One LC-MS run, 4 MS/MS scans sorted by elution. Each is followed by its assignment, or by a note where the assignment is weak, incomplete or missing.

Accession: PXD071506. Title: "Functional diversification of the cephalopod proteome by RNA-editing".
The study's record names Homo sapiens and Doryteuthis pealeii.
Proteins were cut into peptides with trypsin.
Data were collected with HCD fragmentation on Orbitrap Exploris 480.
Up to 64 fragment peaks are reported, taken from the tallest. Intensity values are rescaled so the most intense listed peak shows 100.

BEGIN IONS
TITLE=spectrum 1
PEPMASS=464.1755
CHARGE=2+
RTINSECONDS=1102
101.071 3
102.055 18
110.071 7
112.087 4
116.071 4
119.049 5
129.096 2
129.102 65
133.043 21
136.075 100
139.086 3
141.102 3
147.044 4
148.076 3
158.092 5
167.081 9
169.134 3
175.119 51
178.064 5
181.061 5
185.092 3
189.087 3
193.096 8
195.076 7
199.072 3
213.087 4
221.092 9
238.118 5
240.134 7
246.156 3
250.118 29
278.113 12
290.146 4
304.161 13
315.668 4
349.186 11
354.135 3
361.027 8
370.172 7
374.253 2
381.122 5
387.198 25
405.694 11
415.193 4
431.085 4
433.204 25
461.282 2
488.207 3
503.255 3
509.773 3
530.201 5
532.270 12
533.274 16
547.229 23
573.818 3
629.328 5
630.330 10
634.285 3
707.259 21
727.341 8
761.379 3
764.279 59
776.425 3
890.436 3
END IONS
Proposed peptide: YGC[Carbamidomethyl]C[Carbamidomethyl]PDR (fairly high)
Modified residues: carbamidomethylation on C3 and carbamidomethylation on C4
Calculated monoisotopic mass: 926.3375 Da
Measured neutral mass: 926.336 Da
Annotated peaks: 175.119: y1; 290.146: y2; 387.198: y3; 547.229: y4; 707.259: y5; 354.135: y5 2+; 764.279: y6; 221.092: b2; 381.122: b3; 158.092: y1-NH3; 370.172: y3-NH3; 530.201: y4-NH3; 193.096: a2; 185.092: int PD-CO; 213.087: int PD; 112.087: imm(R-NH3); 133.043: imm(C(cam)); 136.075: imm(Y)

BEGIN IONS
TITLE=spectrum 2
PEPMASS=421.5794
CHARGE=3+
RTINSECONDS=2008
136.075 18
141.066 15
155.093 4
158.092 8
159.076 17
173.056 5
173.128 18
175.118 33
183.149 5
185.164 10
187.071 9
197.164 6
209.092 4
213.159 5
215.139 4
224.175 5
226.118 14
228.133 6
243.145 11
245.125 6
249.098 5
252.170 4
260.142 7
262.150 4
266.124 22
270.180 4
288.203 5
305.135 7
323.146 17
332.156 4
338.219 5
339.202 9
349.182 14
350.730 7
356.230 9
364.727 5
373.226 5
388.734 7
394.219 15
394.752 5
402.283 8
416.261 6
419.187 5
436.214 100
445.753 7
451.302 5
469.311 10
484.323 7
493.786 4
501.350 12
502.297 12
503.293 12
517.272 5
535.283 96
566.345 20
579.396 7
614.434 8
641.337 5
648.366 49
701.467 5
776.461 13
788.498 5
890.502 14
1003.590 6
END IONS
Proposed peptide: not identified
Measured neutral mass: 1261.716 Da

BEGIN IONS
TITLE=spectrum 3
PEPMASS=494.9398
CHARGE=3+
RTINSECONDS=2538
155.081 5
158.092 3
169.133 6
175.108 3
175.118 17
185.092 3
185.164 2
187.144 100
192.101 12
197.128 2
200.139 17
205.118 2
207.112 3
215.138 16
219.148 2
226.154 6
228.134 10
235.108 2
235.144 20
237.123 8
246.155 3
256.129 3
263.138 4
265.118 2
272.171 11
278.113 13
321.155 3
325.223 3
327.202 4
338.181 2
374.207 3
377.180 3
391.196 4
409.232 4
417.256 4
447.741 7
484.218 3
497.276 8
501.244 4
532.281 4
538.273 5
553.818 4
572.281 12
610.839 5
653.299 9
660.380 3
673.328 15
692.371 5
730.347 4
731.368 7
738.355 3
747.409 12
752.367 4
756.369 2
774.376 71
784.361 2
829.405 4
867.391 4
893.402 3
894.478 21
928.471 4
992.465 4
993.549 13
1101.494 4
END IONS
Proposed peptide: unassigned
Measured neutral mass: 1481.798 Da

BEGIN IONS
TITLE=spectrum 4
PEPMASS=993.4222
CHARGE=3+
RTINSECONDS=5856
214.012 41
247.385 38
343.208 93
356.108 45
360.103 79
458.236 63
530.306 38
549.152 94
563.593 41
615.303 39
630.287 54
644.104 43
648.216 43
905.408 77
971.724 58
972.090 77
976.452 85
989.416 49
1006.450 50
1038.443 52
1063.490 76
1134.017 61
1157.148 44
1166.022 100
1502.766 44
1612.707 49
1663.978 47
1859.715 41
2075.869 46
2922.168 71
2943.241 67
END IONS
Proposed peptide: none found
Measured neutral mass: 2977.245 Da